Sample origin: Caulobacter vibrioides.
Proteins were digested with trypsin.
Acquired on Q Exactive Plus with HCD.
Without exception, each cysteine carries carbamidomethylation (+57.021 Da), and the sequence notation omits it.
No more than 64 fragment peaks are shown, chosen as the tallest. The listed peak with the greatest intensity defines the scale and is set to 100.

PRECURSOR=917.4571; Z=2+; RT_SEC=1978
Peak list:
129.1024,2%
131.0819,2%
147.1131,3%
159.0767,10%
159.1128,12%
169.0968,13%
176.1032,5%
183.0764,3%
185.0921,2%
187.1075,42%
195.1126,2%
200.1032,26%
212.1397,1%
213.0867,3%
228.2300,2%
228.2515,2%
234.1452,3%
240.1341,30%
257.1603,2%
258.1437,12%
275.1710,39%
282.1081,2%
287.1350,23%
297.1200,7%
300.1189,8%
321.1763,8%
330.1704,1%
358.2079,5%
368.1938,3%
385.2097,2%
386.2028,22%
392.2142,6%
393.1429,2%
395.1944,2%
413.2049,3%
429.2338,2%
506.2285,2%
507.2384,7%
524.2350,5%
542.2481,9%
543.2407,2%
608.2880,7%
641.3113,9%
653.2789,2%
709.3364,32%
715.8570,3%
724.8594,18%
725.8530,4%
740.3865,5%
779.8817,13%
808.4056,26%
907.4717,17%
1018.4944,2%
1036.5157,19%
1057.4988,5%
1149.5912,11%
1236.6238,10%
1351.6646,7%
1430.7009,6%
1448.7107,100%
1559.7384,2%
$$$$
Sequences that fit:
1. VSAQPDSLEVVTTDASSK (very high)
Formula: C76H128N20O32; Monoisotopic mass: 1832.9004 Da; Error: -0.4 ppm; Share of listed intensity explained: 85%; Backbone bonds with an ion: 16 of 17; Source protein: Pyruvate kinase (CCNA_02130, A0A0H3C915); Taxon: Caulobacter vibrioides; Measured neutral mass: 1832.900 Da; Order not fixed by the main ion series: V1-S2
What each peak is:
147.1131: y1
234.1452: y2
321.1763: y3
392.2142: y4
507.2384: y5
608.2880: y6
709.3364: y7
808.4056: y8
907.4717: y9
1036.5157: y10
1149.5912: y11
1236.6238: y12
1351.6646: y13
1448.7107: y14
724.8594: y14^2
187.1075: b2
258.1437: b3
386.2028: b4
129.1024: y1-H2O
1430.7009: y14-H2O
715.8570: y14-H2O^2
1559.7384: y15-NH3
779.8817: y15-H2O^2
169.0968: b2-H2O
240.1341: b3-H2O
368.1938: b4-H2O
159.1128: a2
358.2079: a4
131.0819: int. SA-CO
159.0767: int. SA
185.0921: int. PD-CO
200.1032: int. AQ
213.0867: int. PD
282.1081: int. PDS-H2O
287.1350: int. SAQ
300.1189: int. PDS
413.2049: int. PDSL
429.2338: int. SLEV
542.2481: int. PDSLE
641.3113: int. PDSLEV